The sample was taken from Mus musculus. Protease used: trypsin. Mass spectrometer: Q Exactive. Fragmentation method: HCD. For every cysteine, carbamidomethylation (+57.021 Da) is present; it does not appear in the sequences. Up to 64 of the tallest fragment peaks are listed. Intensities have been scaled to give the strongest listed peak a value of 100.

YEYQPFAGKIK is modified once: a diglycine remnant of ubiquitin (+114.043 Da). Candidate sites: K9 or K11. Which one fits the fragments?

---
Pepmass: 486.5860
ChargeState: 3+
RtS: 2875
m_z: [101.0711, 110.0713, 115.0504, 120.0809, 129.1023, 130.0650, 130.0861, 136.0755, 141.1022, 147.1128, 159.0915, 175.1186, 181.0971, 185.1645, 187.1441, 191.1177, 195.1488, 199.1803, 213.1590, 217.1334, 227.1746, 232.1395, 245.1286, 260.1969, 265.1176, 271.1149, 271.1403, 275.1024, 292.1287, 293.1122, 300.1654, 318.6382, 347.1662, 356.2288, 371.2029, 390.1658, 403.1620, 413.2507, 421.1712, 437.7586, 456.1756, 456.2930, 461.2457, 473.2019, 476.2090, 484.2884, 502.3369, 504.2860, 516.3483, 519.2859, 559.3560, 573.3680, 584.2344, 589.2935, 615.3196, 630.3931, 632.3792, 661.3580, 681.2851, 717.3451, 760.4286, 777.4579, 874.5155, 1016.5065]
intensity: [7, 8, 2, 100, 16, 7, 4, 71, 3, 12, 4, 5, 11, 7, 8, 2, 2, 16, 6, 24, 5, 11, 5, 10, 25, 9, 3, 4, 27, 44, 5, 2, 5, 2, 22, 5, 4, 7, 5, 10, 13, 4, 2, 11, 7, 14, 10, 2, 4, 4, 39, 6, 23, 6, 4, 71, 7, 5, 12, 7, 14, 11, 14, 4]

The observation of y1 at 147.1128 and y2 at 260.1969 is consistent with K9 and inconsistent with K11. Site assignment: K9 (YEYQPFAGK[GG]IK).

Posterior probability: 99%
Fragment ions: immonium Q = 101.0711; immonium F = 120.0809; y1-H2O = 129.1023; y1-NH3 = 130.0861; immonium Y = 136.0755; y1 = 147.1128; int. PF-CO = 217.1334; int. PF = 245.1286; y2 = 260.1969; a2 = 265.1176; b2-H2O = 275.1024; int. YQ = 292.1287; b2 = 293.1122; int. GK[GG] = 300.1654; int. K[GG]I = 356.2288; int. AGK[GG] = 371.2029; int. EYQ-H2O = 403.1620; int. GK[GG]I = 413.2507; int. EYQ = 421.1712; y7²⁺ = 437.7586; b3 = 456.1756; int. AGK[GG]I = 484.2884; y3 = 502.3369; y4 = 559.3560; b4 = 584.2344; y5 = 630.3931; b5 = 681.2851; y6-NH3 = 760.4286; y6 = 777.4579; y7 = 874.5155